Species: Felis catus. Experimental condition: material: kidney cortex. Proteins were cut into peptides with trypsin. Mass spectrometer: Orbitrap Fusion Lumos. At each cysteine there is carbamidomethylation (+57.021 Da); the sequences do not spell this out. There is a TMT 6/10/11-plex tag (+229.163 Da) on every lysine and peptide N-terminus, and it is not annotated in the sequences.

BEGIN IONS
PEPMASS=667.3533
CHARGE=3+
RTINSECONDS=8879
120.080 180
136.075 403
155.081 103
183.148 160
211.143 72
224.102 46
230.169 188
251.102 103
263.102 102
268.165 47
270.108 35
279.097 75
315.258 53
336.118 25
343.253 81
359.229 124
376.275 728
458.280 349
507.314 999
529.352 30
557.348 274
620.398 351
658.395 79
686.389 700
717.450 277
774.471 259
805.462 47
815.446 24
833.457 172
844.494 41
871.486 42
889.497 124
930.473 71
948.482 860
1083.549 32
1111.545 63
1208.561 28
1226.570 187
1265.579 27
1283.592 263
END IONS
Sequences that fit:
1. IDVEFDYDGPLMK | 0.99
PTMs: only the fixed ones; Formula: C86[13C]8H144N16[15N]2O27S; Calculated mass: 1999.0378 Da; Mass error: +0.1 ppm; Backbone bonds with an ion: 12 of 12; From protein: 4-aminobutyrate aminotransferase, mitochondrial (ABAT, A0ABI7WPM3); Protein positions: 35-47; Protein's organism: Felis catus; Precursor neutral mass: 1999.038 Da; Order not shown by the fragments: none
Peak labels:
m/z 507.314: y2
m/z 948.482: b6
m/z 376.275: y1
m/z 686.389: b4
m/z 136.075: immonium Y
m/z 620.398: y3
m/z 458.280: b2
m/z 717.450: y4
m/z 557.348: b3
m/z 1283.592: b9
m/z 774.471: y5
m/z 230.169: intact tag
m/z 1226.570: b8
m/z 120.080: immonium F
m/z 833.457: b5
m/z 183.148: int(PL-28)
m/z 889.497: y6
m/z 359.229: y4^2+
m/z 251.102: int(DY-28)
m/z 155.081: int(GP)
m/z 263.102: int(FD)
m/z 343.253: b1
m/z 658.395: a4
m/z 279.097: int(DY)
m/z 211.143: int(PL)
m/z 930.473: b6-18
m/z 1111.545: b7
m/z 315.258: a1
m/z 268.165: int(GPL)
m/z 805.462: a5
m/z 871.486: y6-18
m/z 270.108: int(DGP)
m/z 1083.549: a7
m/z 529.352: a3
m/z 1208.561: b8-18
m/z 1265.579: b9-18
m/z 336.118: int(YDG)
m/z 815.446: b5-18